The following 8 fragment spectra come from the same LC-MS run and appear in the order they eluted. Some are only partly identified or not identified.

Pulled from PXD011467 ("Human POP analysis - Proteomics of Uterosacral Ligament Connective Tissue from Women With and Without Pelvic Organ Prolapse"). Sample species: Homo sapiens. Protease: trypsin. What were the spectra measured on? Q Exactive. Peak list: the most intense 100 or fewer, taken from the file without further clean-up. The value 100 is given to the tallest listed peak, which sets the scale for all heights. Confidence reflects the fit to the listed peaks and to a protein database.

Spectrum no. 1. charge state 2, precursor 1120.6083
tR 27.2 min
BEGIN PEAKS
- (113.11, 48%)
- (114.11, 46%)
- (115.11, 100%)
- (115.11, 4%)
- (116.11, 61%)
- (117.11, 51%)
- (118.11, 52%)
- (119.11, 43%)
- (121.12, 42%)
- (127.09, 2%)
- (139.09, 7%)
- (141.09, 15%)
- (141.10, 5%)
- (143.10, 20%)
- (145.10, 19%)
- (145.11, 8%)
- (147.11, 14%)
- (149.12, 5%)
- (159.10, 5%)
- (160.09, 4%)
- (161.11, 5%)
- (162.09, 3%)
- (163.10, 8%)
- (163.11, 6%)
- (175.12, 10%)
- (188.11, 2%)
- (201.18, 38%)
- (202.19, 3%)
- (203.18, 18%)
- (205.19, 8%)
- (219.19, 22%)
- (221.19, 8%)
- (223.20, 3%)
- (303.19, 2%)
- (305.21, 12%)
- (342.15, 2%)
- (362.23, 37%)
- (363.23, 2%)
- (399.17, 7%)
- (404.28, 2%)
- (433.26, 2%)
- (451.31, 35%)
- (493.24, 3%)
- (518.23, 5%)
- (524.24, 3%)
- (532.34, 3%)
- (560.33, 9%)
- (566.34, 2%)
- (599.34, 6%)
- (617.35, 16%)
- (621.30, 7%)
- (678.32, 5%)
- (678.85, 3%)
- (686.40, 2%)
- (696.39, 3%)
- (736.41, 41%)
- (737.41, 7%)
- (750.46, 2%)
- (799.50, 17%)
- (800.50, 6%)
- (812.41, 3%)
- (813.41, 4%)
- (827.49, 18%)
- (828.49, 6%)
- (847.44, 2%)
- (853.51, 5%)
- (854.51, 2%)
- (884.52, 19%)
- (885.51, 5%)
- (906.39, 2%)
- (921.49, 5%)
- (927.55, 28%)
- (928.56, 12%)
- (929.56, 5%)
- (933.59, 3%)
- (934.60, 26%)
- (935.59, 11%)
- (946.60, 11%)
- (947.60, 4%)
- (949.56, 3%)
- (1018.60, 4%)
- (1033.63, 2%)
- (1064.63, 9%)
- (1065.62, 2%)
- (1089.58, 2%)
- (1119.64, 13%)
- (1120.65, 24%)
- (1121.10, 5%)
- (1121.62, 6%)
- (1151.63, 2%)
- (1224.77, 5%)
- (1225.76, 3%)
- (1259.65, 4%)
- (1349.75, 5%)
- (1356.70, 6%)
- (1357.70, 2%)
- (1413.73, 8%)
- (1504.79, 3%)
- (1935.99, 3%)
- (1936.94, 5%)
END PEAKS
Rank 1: [+304.2054]-GPTGPIGPP[+15.9949]GPAGQP[+15.9949]GDK[+304.2054]
Confidence in the match: 75%
Interpreted peaks: 113.11 tag reporter, 114.11 tag reporter, 115.11 tag reporter, 115.11 tag reporter, 116.11 tag reporter, 117.11 tag reporter, 118.11 tag reporter, 119.11 tag reporter, 121.12 tag reporter, 305.21 tag ion, 362.23 b1, 363.23 b1 M+1, 451.31 y1, 524.24 internal P[+15.9949]GPAGQ, 532.34 a3, 560.33 b3, 566.34 y2, 599.34 b4-H2O, 617.35 b4, 678.85 y11^2, 696.39 b5-H2O, 736.41 y4, 737.41 y4 M+1, 799.50 a6, 800.50 a6 M+1, 827.49 b6, 828.49 b6 M+1, 847.44 y5-NH3, 884.52 b7, 921.49 y6, 1089.58 y8, 1151.63 b10, 1259.65 y10, 1356.70 y11, 1357.70 y11 M+1, 1413.73 y12, 1504.79 b14

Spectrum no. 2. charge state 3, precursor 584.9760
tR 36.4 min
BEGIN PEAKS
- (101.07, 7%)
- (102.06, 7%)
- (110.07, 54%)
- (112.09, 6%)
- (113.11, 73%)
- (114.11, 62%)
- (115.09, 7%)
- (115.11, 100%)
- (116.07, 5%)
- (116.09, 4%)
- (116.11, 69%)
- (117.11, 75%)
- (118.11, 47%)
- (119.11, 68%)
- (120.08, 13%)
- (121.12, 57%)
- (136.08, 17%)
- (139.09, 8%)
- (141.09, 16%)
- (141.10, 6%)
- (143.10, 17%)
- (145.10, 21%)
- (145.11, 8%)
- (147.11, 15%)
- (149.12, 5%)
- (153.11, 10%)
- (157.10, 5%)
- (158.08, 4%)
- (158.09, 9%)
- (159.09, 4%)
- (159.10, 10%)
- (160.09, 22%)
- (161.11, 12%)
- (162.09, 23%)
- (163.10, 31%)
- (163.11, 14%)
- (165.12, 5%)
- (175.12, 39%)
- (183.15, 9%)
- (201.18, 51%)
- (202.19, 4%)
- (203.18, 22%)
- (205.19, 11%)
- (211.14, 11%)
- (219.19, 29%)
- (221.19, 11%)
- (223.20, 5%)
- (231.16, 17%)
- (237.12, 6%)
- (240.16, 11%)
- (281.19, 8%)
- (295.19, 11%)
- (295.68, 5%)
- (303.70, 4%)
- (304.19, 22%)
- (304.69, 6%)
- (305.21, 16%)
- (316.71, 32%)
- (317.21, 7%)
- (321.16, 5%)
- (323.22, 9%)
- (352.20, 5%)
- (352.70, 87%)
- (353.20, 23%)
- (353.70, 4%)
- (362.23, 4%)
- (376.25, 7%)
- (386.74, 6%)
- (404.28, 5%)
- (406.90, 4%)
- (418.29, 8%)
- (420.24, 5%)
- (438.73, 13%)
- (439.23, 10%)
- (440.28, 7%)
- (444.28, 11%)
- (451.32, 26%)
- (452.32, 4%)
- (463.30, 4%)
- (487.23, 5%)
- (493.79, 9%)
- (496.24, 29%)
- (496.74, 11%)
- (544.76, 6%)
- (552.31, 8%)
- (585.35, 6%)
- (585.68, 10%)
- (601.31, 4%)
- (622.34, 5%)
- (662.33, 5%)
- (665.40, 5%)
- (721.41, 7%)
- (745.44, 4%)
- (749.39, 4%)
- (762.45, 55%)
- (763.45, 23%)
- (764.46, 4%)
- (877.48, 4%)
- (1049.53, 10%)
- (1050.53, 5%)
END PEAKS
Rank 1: [+304.2054]-RQN[+0.9840]GDDPLLTYR
Confidence in the match: 98%
Modified residues: an iTRAQ 8-plex tag on the N-terminus and deamidation on N3
Interpreted peaks: 101.07 Imm-Q, 112.09 Imm-R-NH3, 113.11 tag reporter, 114.11 tag reporter, 115.11 tag reporter, 116.11 tag reporter, 117.11 tag reporter, 118.11 tag reporter, 119.11 tag reporter, 121.12 tag reporter, 136.08 Imm-Y, 158.09 y1-NH3, 175.12 y1, 231.16 b1^2, 295.19 b2^2, 305.21 tag ion, 321.16 y2-NH3, 352.70 b3^2, 353.20 b3^2 M+1, 353.70 b3^2 M+2, 438.73 b5^2, 439.23 b5^2 M+1, 487.23 b6-H2O^2, 496.24 b6^2, 496.74 b6^2 M+1, 544.76 b7^2, 552.31 y4, 601.31 b8^2, 665.40 y5, 745.44 y6-NH3, 762.45 y6, 763.45 y6 M+1, 764.46 y6 M+2, 877.48 y7, 1049.53 y9, 1050.53 y9 M+1

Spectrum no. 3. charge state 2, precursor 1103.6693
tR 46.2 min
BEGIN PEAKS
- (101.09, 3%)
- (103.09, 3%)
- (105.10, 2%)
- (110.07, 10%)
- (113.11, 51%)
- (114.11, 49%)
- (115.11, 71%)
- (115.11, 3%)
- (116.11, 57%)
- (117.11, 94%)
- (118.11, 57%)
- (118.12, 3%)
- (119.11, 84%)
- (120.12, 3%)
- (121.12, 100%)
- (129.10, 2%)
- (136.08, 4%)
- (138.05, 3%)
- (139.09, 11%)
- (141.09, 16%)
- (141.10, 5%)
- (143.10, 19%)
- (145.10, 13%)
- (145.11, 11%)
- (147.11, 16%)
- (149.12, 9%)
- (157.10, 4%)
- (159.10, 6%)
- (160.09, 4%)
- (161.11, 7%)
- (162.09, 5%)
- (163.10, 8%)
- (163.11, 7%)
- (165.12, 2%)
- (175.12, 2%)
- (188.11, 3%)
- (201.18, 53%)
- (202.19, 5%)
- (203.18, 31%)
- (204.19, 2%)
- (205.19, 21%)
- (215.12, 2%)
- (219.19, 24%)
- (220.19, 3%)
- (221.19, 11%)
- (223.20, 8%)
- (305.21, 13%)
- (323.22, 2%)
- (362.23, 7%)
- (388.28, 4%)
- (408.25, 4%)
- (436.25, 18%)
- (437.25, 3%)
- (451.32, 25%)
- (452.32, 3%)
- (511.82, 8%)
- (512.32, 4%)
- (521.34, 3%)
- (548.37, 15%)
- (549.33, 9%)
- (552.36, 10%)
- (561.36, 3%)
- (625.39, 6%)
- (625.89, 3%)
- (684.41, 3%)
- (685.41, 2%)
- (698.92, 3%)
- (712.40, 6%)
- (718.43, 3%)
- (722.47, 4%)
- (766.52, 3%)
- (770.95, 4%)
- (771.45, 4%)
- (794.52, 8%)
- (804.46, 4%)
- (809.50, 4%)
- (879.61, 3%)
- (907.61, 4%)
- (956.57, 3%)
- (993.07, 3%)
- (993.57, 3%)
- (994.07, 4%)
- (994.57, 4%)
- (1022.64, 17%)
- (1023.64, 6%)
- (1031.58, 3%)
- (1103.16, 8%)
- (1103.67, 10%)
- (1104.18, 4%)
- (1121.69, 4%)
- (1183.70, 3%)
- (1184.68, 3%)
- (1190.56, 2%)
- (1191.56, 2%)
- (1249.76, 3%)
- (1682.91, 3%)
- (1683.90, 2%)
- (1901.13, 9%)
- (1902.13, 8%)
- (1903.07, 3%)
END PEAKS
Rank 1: [+304.2054]-GK[+304.2054]LDVQFSGLTK[+304.2054] via the M+1 peak
Confidence in the match: 99%
Modified residues: an iTRAQ 8-plex tag on the N-terminus, an iTRAQ 8-plex tag on K2 and an iTRAQ 8-plex tag on K12
Interpreted peaks: 113.11 tag reporter, 114.11 tag reporter, 115.11 tag reporter, 115.11 tag reporter, 116.11 tag reporter, 117.11 tag reporter, 118.11 tag reporter, 118.12 tag reporter, 119.11 tag reporter, 120.12 tag reporter, 121.12 tag reporter, 305.21 tag ion, 362.23 b1, 451.32 y1, 452.32 y1 M+1, 552.36 y2, 625.39 b6^2, 625.89 b6^2 M+1, 698.92 b7^2, 722.47 y4, 766.52 a2, 770.95 b9^2, 771.45 b9^2 M+1, 794.52 b2, 809.50 y5, 879.61 a3, 907.61 b3, 956.57 y6, 1022.64 b4, 1023.64 b4 M+1, 1103.16 precursor^2, 1103.67 precursor^2 M+1, 1104.18 precursor^2 M+2, 1121.69 b5, 1183.70 y8, 1249.76 b6

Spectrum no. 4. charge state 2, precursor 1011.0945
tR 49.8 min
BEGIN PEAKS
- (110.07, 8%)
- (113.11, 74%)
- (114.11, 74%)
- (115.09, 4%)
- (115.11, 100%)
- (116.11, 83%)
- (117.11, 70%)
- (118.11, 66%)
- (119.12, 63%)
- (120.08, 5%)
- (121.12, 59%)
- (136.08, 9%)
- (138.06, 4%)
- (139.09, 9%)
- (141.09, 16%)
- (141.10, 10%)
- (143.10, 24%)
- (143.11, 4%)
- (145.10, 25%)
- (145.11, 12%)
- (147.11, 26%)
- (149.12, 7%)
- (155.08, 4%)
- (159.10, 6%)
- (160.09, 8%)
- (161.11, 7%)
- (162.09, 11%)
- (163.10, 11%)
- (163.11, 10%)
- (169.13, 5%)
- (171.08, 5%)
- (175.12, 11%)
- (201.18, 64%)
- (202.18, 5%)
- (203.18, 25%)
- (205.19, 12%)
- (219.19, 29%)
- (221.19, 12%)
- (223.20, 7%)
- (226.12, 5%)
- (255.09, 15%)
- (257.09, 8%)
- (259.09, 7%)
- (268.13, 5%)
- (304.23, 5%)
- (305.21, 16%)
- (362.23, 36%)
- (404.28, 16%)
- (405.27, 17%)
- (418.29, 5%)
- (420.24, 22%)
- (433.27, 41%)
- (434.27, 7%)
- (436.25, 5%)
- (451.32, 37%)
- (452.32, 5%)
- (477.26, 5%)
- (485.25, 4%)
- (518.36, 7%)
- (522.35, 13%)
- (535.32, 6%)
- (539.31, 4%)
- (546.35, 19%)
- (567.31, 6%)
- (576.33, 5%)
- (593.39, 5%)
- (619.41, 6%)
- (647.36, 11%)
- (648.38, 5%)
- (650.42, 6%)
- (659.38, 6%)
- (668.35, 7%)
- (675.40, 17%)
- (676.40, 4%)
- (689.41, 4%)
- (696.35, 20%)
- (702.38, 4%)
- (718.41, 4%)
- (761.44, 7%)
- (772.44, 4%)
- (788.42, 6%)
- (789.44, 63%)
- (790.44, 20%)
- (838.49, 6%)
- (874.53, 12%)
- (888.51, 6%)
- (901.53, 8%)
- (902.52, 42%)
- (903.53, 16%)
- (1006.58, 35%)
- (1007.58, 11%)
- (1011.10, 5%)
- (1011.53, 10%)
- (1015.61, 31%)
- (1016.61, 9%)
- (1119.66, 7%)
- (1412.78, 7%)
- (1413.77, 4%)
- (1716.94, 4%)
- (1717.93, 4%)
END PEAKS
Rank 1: [+304.2054]-GALQ[+0.9840]NIIPASTGAAK[+304.2054]
Confidence in the match: 80%
Next best: [+304.2054]-GALQN[+0.9840]IIPASTGAAK[+304.2054] (confidence 20%)
Too few site-determining ions to place the modification firmly.
Interpreted peaks for the first candidate: 113.11 tag reporter, 114.11 tag reporter, 115.11 tag reporter, 116.11 tag reporter, 117.11 tag reporter, 118.11 tag reporter, 119.12 tag reporter, 121.12 tag reporter, 305.21 tag ion, 362.23 b1, 405.27 a2, 433.27 b2, 434.27 b2 M+1, 451.32 y1, 452.32 y1 M+1, 518.36 a3, 522.35 y2, 546.35 b3, 593.39 y3, 650.42 y4, 675.40 b4, 676.40 b4 M+1, 761.44 a5, 789.44 b5, 790.44 b5 M+1, 838.49 y6, 874.53 a6, 902.52 b6, 903.53 b6 M+1, 1006.58 y8, 1007.58 y8 M+1, 1015.61 b7, 1016.61 b7 M+1, 1119.66 y9

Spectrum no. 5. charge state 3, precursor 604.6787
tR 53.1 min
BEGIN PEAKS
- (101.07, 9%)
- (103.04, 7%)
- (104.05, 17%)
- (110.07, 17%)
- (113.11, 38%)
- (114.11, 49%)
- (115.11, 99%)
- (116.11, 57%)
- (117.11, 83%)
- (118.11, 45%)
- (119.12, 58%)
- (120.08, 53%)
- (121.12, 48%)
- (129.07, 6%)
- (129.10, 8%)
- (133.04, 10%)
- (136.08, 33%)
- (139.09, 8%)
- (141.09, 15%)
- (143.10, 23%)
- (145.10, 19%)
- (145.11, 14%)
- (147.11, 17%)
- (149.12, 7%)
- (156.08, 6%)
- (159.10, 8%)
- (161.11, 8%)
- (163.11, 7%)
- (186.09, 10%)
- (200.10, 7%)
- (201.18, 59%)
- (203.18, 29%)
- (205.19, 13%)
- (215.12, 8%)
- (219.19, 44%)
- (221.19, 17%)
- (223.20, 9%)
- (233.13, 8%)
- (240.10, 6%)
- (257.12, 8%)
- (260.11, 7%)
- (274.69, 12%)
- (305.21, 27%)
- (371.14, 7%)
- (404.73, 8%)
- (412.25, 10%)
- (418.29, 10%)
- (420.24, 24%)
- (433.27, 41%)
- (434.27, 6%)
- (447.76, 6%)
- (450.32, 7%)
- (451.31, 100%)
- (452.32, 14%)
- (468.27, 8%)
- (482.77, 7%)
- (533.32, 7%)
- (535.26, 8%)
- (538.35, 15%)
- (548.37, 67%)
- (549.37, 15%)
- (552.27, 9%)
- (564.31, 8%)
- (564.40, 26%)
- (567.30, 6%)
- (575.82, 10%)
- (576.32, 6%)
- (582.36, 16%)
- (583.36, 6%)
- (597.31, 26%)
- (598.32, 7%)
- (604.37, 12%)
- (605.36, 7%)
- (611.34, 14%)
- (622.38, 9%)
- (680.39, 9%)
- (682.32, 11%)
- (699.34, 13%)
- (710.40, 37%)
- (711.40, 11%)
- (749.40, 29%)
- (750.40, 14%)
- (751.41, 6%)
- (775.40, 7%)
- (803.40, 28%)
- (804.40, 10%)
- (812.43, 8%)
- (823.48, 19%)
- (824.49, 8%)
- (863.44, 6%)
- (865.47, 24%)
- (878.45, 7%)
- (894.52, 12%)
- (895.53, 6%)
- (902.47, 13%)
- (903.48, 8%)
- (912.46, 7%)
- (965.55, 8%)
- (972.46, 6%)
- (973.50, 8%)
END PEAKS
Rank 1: [+304.2054]-QME[-18.0106]QVAQFLK[+304.2054]
Confidence in the match: 85%
Modified residues: an iTRAQ 8-plex tag on the N-terminus, dehydration on E3 and an iTRAQ 8-plex tag on K10
Interpreted peaks: 101.07 Imm-Q, 104.05 Imm-M, 113.11 tag reporter, 114.11 tag reporter, 115.11 tag reporter, 116.11 tag reporter, 117.11 tag reporter, 118.11 tag reporter, 119.12 tag reporter, 121.12 tag reporter, 305.21 tag ion, 433.27 b1, 434.27 b1 M+1, 451.31 y1, 452.32 y1 M+1, 564.31 b2, 564.40 y2, 775.40 a4, 803.40 b4, 804.40 b4 M+1, 902.47 b5, 903.48 b5 M+1, 973.50 b6

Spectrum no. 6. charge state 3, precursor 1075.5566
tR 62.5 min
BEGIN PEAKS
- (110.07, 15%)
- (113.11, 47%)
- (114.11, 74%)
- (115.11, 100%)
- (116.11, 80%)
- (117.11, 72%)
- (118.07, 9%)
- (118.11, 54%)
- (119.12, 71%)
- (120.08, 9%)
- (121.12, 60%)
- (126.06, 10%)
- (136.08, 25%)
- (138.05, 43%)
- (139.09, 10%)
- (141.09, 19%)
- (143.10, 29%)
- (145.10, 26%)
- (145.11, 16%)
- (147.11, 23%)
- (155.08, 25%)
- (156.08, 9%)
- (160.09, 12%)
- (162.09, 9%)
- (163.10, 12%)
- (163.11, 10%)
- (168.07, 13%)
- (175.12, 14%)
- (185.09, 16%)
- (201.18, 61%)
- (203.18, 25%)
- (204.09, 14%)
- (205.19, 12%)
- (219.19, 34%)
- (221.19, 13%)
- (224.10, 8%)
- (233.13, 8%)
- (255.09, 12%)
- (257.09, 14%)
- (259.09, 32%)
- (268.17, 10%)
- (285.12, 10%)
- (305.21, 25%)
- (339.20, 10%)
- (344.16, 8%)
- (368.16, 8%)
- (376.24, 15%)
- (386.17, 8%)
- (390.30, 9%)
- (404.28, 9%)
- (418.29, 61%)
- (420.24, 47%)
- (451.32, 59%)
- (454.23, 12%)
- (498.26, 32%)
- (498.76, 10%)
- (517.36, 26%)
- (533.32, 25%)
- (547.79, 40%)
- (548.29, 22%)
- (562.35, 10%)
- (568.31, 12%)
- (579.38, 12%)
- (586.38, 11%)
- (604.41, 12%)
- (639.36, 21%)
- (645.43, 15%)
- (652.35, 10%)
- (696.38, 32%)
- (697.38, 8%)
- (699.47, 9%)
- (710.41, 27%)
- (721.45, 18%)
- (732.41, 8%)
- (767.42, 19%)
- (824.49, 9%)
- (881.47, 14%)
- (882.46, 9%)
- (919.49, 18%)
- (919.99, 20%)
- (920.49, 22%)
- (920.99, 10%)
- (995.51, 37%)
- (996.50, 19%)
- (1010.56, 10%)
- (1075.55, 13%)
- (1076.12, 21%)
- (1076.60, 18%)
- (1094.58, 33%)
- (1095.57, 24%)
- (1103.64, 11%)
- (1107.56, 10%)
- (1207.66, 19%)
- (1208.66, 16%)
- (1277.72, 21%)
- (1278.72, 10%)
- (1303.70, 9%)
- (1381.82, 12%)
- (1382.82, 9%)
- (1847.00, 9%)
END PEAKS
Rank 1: [+304.2054]-DLYANNVLSGGTTMYPGIADRMQK[+304.2054] via the M+1 peak
Confidence in the match: 90%
Modified residues: an iTRAQ 8-plex tag on the N-terminus and an iTRAQ 8-plex tag on K24
Interpreted peaks: 113.11 tag reporter, 114.11 tag reporter, 115.11 tag reporter, 116.11 tag reporter, 117.11 tag reporter, 118.11 tag reporter, 119.12 tag reporter, 121.12 tag reporter, 136.08 Imm-Y, 268.17 internal PGI, 305.21 tag ion, 339.20 internal PGIA, 420.24 b1, 451.32 y1, 454.23 internal PGIAD, 533.32 b2, 562.35 y2-NH3, 579.38 y2, 696.38 b3, 710.41 y3, 767.42 b4, 881.47 b5, 995.51 b6, 1094.58 b7, 1095.57 b7 M+1, 1207.66 b8, 1208.66 b8 M+1

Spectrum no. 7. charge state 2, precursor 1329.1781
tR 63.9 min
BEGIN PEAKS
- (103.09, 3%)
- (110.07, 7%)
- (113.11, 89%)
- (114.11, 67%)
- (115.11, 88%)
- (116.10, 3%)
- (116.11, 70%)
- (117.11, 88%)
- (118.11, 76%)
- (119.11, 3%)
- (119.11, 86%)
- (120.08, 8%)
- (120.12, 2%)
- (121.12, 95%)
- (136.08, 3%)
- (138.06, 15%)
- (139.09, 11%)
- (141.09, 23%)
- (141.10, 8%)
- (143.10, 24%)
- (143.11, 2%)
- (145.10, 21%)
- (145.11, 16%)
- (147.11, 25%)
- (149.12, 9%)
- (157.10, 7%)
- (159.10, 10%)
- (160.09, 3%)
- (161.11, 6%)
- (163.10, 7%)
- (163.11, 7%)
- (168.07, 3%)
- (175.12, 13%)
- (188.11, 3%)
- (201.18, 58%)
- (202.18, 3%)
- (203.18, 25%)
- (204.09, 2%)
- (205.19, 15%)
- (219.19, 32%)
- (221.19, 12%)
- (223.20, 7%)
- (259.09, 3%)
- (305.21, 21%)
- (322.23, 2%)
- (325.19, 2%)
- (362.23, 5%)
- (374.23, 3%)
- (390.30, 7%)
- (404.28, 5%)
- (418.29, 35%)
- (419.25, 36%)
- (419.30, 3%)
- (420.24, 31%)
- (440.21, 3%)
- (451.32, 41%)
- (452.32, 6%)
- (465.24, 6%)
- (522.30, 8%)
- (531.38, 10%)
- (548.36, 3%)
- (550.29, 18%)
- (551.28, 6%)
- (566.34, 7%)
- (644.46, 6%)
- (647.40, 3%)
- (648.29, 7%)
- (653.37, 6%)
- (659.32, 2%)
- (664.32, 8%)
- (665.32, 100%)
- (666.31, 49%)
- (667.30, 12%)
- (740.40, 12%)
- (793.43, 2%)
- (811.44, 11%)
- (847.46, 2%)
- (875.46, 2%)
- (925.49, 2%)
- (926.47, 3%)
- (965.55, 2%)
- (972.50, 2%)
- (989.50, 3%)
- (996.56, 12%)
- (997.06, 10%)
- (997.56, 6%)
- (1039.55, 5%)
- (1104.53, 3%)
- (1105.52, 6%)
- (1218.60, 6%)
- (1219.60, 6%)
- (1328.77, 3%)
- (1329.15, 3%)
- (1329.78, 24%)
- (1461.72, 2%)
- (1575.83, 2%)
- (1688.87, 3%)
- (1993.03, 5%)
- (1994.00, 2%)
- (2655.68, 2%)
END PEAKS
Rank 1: [+304.2054]-NMDPLNDNVTSLLN[+0.9840]ASSDK[+304.2054]
Confidence in the match: 98%
Modified residues: an iTRAQ 8-plex tag on the N-terminus, deamidation on N14 and an iTRAQ 8-plex tag on K19
Interpreted peaks: 113.11 tag reporter, 114.11 tag reporter, 115.11 tag reporter, 116.10 tag reporter, 116.11 tag reporter, 117.11 tag reporter, 118.11 tag reporter, 119.11 tag reporter, 119.11 tag reporter, 120.12 tag reporter, 121.12 tag reporter, 305.21 tag ion, 325.19 internal PLN, 419.25 b1, 440.21 internal DPLN, 451.32 y1, 452.32 y1 M+1, 522.30 a2, 550.29 b2, 566.34 y2, 648.29 b3-NH3, 653.37 y3, 665.32 b3, 740.40 y4, 793.43 y5-H2O, 811.44 y5, 847.46 a5, 875.46 b5, 926.47 y6, 989.50 b6, 1039.55 y7, 1104.53 b7, 1993.03 y16

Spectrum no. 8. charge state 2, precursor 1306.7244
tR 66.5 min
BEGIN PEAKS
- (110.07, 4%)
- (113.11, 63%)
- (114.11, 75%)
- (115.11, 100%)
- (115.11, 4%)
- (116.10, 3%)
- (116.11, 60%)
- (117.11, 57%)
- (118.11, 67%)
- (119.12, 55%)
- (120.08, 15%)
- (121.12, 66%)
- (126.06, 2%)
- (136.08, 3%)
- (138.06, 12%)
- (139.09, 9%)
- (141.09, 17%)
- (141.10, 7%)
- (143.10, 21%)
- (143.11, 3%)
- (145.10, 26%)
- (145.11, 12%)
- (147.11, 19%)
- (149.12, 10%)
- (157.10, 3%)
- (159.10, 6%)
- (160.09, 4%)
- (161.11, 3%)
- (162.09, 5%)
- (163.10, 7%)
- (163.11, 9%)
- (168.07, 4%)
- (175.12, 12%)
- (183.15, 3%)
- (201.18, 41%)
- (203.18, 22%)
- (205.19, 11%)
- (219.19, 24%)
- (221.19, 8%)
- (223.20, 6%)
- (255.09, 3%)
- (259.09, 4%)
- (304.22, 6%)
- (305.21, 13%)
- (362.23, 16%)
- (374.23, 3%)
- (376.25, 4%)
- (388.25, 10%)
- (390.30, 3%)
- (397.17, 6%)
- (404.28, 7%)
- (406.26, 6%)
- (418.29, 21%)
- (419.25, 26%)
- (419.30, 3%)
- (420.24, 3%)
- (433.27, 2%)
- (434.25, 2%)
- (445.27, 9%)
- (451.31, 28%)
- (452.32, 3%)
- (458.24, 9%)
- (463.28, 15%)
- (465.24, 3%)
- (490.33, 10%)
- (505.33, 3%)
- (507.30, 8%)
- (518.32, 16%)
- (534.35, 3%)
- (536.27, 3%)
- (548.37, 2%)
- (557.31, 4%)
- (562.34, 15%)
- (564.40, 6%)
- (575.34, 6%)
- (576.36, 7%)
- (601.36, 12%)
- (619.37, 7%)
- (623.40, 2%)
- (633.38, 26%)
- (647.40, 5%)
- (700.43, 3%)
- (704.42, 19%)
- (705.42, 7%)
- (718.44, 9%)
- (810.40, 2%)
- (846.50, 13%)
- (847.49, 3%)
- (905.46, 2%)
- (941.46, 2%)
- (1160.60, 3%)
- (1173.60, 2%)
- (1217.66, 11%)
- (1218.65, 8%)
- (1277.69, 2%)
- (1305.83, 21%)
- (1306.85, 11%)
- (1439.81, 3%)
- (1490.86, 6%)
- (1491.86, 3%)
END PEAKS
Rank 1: [+304.2054]-GTVAAPSVFIFPPSDEQLK[+304.2054] via the M+1 peak
Confidence in the match: 75%
Next best: [+304.2054]-GTVAAPSVFIFPPSDEQ[+0.9840]LK[+304.2054] (confidence 25%)
A deamidated peptide is hard to tell from a heavier isotope of the unmodified one.
Interpreted peaks for the first candidate: 113.11 tag reporter, 114.11 tag reporter, 115.11 tag reporter, 115.11 tag reporter, 116.10 tag reporter, 116.11 tag reporter, 117.11 tag reporter, 118.11 tag reporter, 119.12 tag reporter, 121.12 tag reporter, 305.21 tag ion, 362.23 b1, 445.27 b2-H2O, 451.31 y1, 452.32 y1 M+1, 463.28 b2, 534.35 a3, 562.34 b3, 564.40 y2, 633.38 b4, 704.42 b5, 705.42 b5 M+1, 1217.66 y8